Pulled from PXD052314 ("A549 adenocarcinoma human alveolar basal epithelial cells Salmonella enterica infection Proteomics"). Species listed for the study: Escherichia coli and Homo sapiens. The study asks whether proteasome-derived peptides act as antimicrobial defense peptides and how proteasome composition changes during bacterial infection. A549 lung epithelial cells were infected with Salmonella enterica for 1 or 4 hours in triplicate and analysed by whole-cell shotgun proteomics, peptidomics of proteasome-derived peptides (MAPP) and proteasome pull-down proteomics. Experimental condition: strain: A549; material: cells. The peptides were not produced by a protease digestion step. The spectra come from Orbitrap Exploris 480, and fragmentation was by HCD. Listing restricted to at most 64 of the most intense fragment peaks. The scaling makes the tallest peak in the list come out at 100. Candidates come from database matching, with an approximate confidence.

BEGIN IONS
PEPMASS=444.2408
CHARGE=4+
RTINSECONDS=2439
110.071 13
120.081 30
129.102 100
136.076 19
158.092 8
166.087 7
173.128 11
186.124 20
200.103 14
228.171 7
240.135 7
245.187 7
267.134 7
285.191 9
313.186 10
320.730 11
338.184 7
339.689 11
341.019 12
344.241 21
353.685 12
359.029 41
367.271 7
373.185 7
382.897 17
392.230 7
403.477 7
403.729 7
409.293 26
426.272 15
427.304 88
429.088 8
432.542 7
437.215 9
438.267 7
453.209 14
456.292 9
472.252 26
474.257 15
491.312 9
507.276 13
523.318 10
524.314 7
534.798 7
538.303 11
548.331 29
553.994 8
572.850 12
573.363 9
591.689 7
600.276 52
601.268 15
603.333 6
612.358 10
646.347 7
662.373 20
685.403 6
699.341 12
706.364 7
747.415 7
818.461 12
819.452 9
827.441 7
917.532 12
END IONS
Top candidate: ERSVPHLQKVFDRY - 99%
Elemental formula: C80H124N24O22; Precursor neutral mass: 1772.934 Da; Residues the ladder does not order: E1-S3, R13-Y14
Matched peaks: {"immonium H": 110.071, "immonium F": 120.081, "immonium Y": 136.076, "y_2": 338.184, "b_6++": 353.685, "b_3": 373.185, "b_10+++": 392.230, "y_3": 453.209, "b_4": 472.252, "b_8++": 474.257, "y_8++": 534.798, "b_9++": 538.303, "y_4": 600.276, "y_9++": 603.333, "y_5": 699.341, "b_6": 706.364, "b_7": 819.452, "y_6": 827.441}